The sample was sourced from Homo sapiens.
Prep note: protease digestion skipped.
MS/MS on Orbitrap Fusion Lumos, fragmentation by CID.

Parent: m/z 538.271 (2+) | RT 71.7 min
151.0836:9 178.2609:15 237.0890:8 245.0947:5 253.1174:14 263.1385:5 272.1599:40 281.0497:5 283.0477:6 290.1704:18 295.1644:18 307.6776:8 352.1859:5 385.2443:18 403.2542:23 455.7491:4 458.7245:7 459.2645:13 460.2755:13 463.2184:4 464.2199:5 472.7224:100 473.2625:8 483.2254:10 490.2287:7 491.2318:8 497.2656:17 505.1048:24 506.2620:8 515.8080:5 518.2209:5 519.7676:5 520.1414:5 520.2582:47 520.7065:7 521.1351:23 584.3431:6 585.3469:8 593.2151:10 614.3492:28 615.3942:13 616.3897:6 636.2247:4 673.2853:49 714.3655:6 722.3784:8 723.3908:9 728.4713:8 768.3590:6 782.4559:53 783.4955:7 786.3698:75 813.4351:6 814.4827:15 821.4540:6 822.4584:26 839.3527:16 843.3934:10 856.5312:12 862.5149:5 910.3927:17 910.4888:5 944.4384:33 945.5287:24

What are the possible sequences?
- M[Oxidation]PVDDVIGTL | 0.99

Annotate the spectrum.
- 290.1704: y3
- 403.2542: y4
- 245.0947: b2
- 673.2853: b6
- 786.3698: b7
- 843.3934: b8
- 944.4384: b9
- 272.1599: y3-H2O
- 385.2443: y4-H2O
- 714.3655: y7-H2O
- 813.4351: y8-H2O
- 910.4888: y9-H2O
- 768.3590: b7-H2O
Further peaks fit a co-eluting peptide: KYPLLLQSI [z=2] - y4 460.2755, b6 728.4713, y7 783.4955, b7 856.5312